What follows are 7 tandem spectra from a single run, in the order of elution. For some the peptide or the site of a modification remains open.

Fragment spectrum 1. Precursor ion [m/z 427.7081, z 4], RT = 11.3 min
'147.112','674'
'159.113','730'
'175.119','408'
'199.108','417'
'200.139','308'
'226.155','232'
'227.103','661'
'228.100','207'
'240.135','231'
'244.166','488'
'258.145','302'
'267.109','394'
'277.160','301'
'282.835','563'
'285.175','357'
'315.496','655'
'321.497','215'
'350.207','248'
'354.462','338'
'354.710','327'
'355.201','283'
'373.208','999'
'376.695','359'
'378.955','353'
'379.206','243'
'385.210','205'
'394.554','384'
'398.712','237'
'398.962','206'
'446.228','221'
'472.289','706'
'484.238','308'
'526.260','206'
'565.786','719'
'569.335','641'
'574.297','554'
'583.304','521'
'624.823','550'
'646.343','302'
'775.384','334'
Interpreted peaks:
- 147.112: y1+ +K
- 373.208: y3+ +PE
- 376.695: y6++ +LHE
- 200.139: b2+ +AK
- 258.145: y2-H2O+
- 355.201: y3-H2O+
- 484.238: y4-H2O+
- 583.304: y10-H3PO4++
- 240.135: b3-NH3+
- 526.260: b10-H2O++
Candidates, best first:
- AKGSTS[Phospho]STRLHEPEK, 40%
- AKGSTSS[Phospho]TRLHEPEK, 30%
- AKGSTSST[Phospho]RLHEPEK, 10%
These differ only in where the modification sits.
Precursor neutral mass: 1706.803 Da

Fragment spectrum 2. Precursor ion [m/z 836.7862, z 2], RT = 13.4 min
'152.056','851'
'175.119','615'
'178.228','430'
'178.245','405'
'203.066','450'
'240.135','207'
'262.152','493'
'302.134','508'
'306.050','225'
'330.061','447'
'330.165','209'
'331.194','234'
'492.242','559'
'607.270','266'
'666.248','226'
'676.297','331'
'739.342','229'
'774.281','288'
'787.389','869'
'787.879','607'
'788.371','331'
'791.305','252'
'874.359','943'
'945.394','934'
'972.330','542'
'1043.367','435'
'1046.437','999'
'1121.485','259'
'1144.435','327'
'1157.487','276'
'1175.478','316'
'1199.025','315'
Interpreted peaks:
- 175.119: y1+ +R
- 262.152: y2+ +S
- 492.242: y4+ +TE
- 607.270: y5+ +D
- 203.066: b2+ +SD
- 302.134: b3+ +V
- 676.297: y6-H3PO4+
- 972.330: y8-H3PO4+
- 1043.367: y9-H3PO4+
- 330.165: int. VET
Candidates, best first:
- SDVETAT[Phospho]DS[Phospho]DTESR, 98%
PTMs: phosphorylation on T7 and phosphorylation on S9
Protein: Disks large-associated protein 2 (Dlgap2, Q8BJ42)
Precursor neutral mass: 1671.558 Da

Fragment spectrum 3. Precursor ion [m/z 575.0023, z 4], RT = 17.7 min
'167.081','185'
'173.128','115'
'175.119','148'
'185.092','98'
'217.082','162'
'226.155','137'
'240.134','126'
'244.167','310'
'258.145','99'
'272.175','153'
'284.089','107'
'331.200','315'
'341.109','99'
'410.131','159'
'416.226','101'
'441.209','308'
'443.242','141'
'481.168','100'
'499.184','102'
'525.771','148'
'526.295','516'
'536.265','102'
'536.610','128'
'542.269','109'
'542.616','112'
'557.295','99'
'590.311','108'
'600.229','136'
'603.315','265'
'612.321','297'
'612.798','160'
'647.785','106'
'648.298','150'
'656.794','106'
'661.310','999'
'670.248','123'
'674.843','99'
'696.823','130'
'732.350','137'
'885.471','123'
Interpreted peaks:
- 331.200: y3+ +PSK
- 885.471: y8+
- 443.242: y8++
- 661.310: y12++
- 441.209: y12+++
- 696.823: y13++ +A
- 732.350: y14++ +A
- 612.321: y12-H3PO4++
- 284.089: b3-H2O+
- 341.109: b4-H2O+
- 499.184: b6-H2O+
- 600.229: b7-H2O+
- 167.081: int. PS-H2O
- 185.092: int. PS
- 217.082: int. TD
- 226.155: int. PK
- 240.134: int. AAP
Candidates, best first:
- EGDGSATTDAAPATS[Phospho]PKAEEPSK, 50%
- EGDGSATTDAAPAT[Phospho]SPKAEEPSK, 10%
These differ only in where the modification sits.
Precursor neutral mass: 2295.980 Da

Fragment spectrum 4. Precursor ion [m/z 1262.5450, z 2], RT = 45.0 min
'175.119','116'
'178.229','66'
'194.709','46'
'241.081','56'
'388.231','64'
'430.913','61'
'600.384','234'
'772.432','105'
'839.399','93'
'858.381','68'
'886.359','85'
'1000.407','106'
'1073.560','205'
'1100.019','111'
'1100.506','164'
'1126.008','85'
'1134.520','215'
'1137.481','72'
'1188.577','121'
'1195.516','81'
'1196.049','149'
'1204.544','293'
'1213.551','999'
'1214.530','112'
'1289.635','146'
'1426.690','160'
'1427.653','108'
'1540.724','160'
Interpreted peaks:
- 175.119: y1+ +R
- 388.231: y4+ +AAA
- 600.384: y6+ +VL
- 772.432: y8+ +GD
- 1073.560: y11+ +TAE
- 1188.577: y12+ +D
- 1289.635: y13+ +T
- 1426.690: y14+ +H
- 1540.724: y15+ +N
- 839.399: y16++ +H
- 1100.019: y21++
- 1134.520: y22-H3PO4++
- 1000.407: b10-H3PO4+
- 1137.481: b11-H3PO4+
- 1213.551: parent-H3PO4++
Candidates, best first:
- SAS[Phospho]TESGFHNHTDTAEGDVLAAAR, 50%
- SASTES[Phospho]GFHNHTDTAEGDVLAAAR, 25%
- SAST[Phospho]ESGFHNHTDTAEGDVLAAAR, 20%
These differ only in where the modification sits.
Protein: Amyloid-beta A4 precursor protein-binding family A member 1 (Apba1, B2RUJ5)
Precursor neutral mass: 2523.075 Da

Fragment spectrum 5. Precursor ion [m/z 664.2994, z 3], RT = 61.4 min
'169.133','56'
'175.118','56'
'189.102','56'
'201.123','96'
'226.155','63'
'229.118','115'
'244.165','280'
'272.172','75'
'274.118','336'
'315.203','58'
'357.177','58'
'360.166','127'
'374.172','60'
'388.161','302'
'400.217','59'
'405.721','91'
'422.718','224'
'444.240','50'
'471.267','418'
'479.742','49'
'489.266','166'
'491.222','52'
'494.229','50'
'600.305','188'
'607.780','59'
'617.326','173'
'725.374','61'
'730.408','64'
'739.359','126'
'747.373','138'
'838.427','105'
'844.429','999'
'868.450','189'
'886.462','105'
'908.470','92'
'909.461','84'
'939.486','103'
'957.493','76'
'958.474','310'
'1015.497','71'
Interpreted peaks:
- 244.165: y2+ +PK
- 315.203: y3+ +A
- 489.266: y5+ +SS
- 617.326: y6+ +Q
- 730.408: y7+ +L
- 229.118: b2+ +VE
- 357.177: b3+ +Q
- 226.155: y2-H2O+
- 600.305: y6-NH3+
- 400.217: y8-H2O++
- 886.462: y9-H3PO4+
- 957.493: y10-H3PO4+
- 739.359: b7-H3PO4+
- 838.427: b8-H3PO4+
- 909.461: b9-H3PO4+
- 201.123: a2+
Candidates, best first:
- VEQALS[Phospho]EVAS[Phospho]SLQSSAPK, 50%
- VEQALS[Phospho]EVASS[Phospho]LQSSAPK, 50%
These differ only in where the modification sits.
Protein: Tetratricopeptide repeat protein 7B (Ttc7b, E9Q6P5)
Precursor neutral mass: 1989.876 Da

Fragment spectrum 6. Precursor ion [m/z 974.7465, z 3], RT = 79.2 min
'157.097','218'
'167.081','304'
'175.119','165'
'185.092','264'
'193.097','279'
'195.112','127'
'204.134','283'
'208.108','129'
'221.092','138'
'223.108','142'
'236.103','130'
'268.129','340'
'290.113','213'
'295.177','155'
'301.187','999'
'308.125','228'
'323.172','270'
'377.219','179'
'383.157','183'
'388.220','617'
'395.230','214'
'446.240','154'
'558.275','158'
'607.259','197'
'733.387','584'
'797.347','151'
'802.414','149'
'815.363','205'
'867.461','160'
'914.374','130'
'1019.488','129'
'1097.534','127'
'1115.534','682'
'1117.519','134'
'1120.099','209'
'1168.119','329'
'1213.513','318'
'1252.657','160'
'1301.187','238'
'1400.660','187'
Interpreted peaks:
- 204.134: y2+ +GK
- 301.187: y3+ +P
- 388.220: y4+ +S
- 733.387: y7+ +PTF
- 1213.513: y11+
- 607.259: y11++
- 221.092: b2+ +GY
- 308.125: b3+ +S
- 802.414: y8-H3PO4+
- 1115.534: y11-H3PO4+
- 558.275: y11-H3PO4++
- 1400.660: y14-H3PO4+
- 290.113: b3-H2O+
- 193.097: a2+
- 157.097: int. SP-CO
- 167.081: int. SP-H2O
- 185.092: int. SP
- 195.112: int. PP
- 395.230: int. PPLS
Candidates, best first:
- GYSYFTGSS[Phospho]PPLSPSTPSES[Phospho]PTFSPGK, 35%
- GYSYFTGSSPPLS[Phospho]PSTPSES[Phospho]PTFSPGK, 30%
- GYSYFTGS[Phospho]SPPLSPSTPSES[Phospho]PTFSPGK, 10%
- GYSYFT[Phospho]GSSPPLSPSTPSES[Phospho]PTFSPGK, 10%
These differ only in where the modification sits.
Precursor neutral mass: 2921.218 Da

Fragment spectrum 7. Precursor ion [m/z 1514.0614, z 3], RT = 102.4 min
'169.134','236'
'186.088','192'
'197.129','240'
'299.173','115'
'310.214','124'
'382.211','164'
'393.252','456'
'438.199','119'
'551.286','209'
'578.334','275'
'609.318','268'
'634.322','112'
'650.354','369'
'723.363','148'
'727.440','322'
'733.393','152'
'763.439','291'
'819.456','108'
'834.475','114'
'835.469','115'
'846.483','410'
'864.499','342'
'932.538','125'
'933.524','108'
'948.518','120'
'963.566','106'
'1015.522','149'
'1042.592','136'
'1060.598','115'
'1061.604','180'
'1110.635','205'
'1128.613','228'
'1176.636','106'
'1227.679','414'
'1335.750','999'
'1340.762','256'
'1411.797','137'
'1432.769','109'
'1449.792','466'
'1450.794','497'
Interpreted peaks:
- 727.440: y7+
- 864.499: y8+ +H
- 963.566: y9+ +V
- 1110.635: y10+ +F
- 1335.750: y12+ +PQ
- 1449.792: y13+ +N
- 186.088: b2+ +GQ
- 382.211: b4+ +PV
- 846.483: y8-H2O+
- 1432.769: y13-NH3+
- 578.334: b6-H3PO4+
- 1015.522: b10-H3PO4+
- 1128.613: b11-H3PO4+
- 1227.679: b12-H3PO4+
- 1340.762: b13-H3PO4+
- 1411.797: b14-H3PO4+
- 169.134: int. PV-CO
- 197.129: int. PV
- 299.173: int. IAN
- 310.214: int. PVL
- 438.199: int. PPDQ
- 551.286: int. PPDQL
- 609.318: int. PQFVH
- 650.354: int. PPDQLV
- 1450.794: y13+ iso1
Candidates, best first:
- GQPVLT[Phospho]PPDQLVIANIDQSDFEGFS[Phospho]YVNPQFVHPILQSAV, 70%
- GQPVLT[Phospho]PPDQLVIANIDQS[Phospho]DFEGFSYVNPQFVHPILQSAV, 15%
These differ only in where the modification sits.
Protein: Protein kinase C alpha type (Prkca, P20444)
Precursor neutral mass: 4539.162 Da

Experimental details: The sample derives from Mus musculus. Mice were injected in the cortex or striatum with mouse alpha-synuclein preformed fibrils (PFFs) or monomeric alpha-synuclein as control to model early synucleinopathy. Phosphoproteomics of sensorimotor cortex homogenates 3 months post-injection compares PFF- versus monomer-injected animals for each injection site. Sample conditions: strain: C57; material: sensorimotor cortex homogenate; treatment: monomeric alpha-synuclein (control); time: 3 months post-injection; extract: phosphopeptide enrichment (PolyMAC). The proteins were cleaved with trypsin. Instrument used: Orbitrap Fusion Lumos. Fragmentation used: HCD.